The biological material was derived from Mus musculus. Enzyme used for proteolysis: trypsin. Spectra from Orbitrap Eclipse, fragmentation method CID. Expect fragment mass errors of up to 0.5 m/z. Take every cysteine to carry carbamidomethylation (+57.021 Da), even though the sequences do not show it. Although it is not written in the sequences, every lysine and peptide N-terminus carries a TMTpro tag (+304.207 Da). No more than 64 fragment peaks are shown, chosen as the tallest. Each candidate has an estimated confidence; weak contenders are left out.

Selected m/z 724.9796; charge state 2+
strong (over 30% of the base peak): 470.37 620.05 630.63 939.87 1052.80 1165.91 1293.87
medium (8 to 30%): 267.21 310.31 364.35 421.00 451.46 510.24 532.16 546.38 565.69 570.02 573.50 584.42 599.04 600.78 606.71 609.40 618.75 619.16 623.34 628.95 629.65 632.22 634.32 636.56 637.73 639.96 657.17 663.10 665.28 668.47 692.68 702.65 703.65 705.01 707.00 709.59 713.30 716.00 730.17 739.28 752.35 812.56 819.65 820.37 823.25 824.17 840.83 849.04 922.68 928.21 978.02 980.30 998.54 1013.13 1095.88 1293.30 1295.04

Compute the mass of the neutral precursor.
The neutral mass is 1447.945 Da, from (m/z − 1.00728) × 2.

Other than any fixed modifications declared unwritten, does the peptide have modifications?
The answer is no.

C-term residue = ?
H, histidine.

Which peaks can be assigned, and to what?
510.24 is y4, 609.40 is y5 +V, 819.65 is y7 +PL, 630.63 is b3 +LLV, 840.83 is b5 +PL, 939.87 is b6 +V, 1052.80 is b7 +L, 1165.91 is b8 +L, 1293.87 is b9 +Q, 267.21 is y2-NH3, 709.59 is b4-H2O, 716.00 is p-H2O^2, 1295.04 is b9 13C

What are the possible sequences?
* LLVPLVLLQH [confident, 99%]

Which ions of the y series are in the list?
y4, y5 and y7.

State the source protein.
Bcl-2-like protein 13 (Bcl2l13, P59017), residues 150 to 159.

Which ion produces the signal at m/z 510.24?
Ion y4 is the peak at m/z 510.24: the last 4 residues (LLQH), charge 1+.